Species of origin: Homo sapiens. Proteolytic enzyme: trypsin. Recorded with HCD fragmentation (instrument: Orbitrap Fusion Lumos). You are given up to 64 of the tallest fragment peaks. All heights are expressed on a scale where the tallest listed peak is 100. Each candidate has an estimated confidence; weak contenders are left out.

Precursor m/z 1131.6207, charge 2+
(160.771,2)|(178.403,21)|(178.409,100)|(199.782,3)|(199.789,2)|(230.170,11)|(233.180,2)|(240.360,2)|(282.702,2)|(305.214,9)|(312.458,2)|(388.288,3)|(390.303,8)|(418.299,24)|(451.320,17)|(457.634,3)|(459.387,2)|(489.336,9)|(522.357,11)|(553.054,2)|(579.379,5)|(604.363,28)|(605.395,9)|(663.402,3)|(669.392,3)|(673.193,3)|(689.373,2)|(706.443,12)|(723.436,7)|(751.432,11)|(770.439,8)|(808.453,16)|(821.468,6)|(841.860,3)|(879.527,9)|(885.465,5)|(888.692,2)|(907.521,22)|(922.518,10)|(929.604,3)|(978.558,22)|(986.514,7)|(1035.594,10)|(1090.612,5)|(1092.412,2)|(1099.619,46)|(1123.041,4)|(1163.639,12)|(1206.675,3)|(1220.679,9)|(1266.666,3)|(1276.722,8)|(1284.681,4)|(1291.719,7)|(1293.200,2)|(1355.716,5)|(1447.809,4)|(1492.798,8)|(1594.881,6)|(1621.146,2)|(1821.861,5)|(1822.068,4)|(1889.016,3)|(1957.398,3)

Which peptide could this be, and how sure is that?
1. (tmtpro)-LADFGVAGQLTDTM(ox)AK(tmtpro), near certain, 99%

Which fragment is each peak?
ion	m/z
cleaved tag	305.21
a1	390.30
b1	418.30
y1	451.32
b2	489.34
y2	522.36
b3	604.36
y3-64	605.40
y3	669.39
y4-64	706.44
a4	723.44
b4	751.43
y4	770.44
b5	808.45
y5-64	821.47
a6	879.53
y5	885.47
b6	907.52
y6-64	922.52
b7	978.56
y6	986.51
y7-64	1035.59
p-64^2	1099.62
b9	1163.64
y9-64	1220.68
y9-18	1266.67
b10	1276.72
y9	1284.68
y10-64	1291.72
y10	1355.72
y12-64	1447.81
b12	1492.80
y13-64	1594.88

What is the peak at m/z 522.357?
The peak at m/z 522.357 belongs to y2, i.e. the last 2 residues (AK), charge 1+.